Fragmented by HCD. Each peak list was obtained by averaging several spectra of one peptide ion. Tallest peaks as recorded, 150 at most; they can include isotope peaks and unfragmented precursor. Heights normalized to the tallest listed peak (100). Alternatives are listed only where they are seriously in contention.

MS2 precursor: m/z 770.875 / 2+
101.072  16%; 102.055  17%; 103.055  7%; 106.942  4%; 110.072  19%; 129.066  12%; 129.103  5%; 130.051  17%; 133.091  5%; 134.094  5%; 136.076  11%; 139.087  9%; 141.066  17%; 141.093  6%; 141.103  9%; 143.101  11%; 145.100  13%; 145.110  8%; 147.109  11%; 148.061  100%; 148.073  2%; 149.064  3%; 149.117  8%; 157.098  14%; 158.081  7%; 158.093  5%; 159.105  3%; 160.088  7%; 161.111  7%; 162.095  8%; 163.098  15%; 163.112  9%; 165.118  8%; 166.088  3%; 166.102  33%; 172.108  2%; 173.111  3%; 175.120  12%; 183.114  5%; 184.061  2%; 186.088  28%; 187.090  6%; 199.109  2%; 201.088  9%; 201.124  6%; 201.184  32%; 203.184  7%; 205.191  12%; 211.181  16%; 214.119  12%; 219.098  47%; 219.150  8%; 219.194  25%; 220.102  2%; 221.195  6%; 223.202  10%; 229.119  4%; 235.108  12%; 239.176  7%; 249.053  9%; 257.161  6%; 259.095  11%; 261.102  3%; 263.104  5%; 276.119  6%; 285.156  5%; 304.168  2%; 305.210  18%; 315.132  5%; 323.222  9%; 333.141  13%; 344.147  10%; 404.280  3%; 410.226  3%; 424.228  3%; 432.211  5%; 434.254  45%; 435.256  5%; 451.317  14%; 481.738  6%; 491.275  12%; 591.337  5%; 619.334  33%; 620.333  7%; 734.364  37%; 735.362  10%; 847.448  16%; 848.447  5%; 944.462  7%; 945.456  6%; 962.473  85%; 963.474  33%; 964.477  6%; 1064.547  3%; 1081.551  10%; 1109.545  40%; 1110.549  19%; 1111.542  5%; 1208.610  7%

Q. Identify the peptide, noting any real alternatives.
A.
1. (+304.21)-EGQN(+0.98)LDFVGGAE - almost certain

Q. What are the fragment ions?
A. 148.061 y1, 962.473 b6, 219.098 y2, 434.254 b1, 1109.545 b7, 734.364 b4, 963.474 b6 iso1, 619.334 b3, 186.088 internal GQ, 1110.549 b7 iso1, 305.210 cleaved tag, 130.051 y1-H2O, 102.055 immonium E, 847.448 b5, 101.072 immonium Q, 157.098 internal VG, 333.141 y4, 129.066 internal GA, 214.119 internal VGG, 235.108 internal DF-CO, 491.275 b2, 735.362 b4 iso1, 1081.551 a7, 344.147 internal N(+0.98)LD, 201.088 y2-H2O, 1208.610 b8, 944.462 b6-H2O, 620.333 b3 iso1, 187.090 internal GQ iso1, 201.124 internal N(+0.98)L-CO, 276.119 y3, 964.477 b6 iso2, 945.456 b6-H2O iso1, 1111.542 b7 iso2, 315.132 y4-H2O, 432.211 y5, 158.093 internal GQ-CO, 129.103 internal VG-CO, 435.256 b1 iso1, 591.337 a3, 285.156 internal VGGA, 848.447 b5 iso1, 263.104 internal DF, 229.119 internal N(+0.98)L, 149.064 y1 iso1, 220.102 y2 iso1, 304.168 internal FVG

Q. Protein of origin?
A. Large ribosomal subunit protein uL23 (rplW, P0ADZ0), residues 89 to 100.

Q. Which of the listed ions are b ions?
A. b1, b2, b3, b4, b5, b6, b7 and b8.

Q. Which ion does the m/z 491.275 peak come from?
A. m/z 491.275 is due to b2, that is, the first 2 residues (EG), charge 1+.